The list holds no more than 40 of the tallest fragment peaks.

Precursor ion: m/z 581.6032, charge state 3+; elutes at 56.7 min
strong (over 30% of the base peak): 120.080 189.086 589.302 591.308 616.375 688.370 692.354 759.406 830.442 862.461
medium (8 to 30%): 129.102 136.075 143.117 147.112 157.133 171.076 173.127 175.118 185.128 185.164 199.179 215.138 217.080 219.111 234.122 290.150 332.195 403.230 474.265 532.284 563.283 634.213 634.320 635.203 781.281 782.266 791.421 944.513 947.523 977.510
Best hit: M[Oxidation]DENEFVAVTSTNAAK [0.98]
Modified residues: oxidation on M1
Formula: C72H115N19O29S
Calculated monoisotopic mass: 1741.7829 Da
Matched intensity: 35%
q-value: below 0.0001
Protein: Dihydropyrimidinase-related protein 4 (DPYSL4, O14531)
Labelled peaks: 120.080 = imm(F); 129.102 = y1-H2O; 147.112 = y1; 403.230 = y4; 591.308 = y6; 635.203 = b5; 692.354 = y7; 782.266 = b6; 791.421 = y8; 862.461 = y9; 944.513 = y10-NH3

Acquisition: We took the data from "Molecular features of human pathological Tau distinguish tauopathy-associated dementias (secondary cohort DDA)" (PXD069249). The sample under study is from Homo sapiens. Digestion protease: trypsin. Acquired on Q Exactive HF with HCD.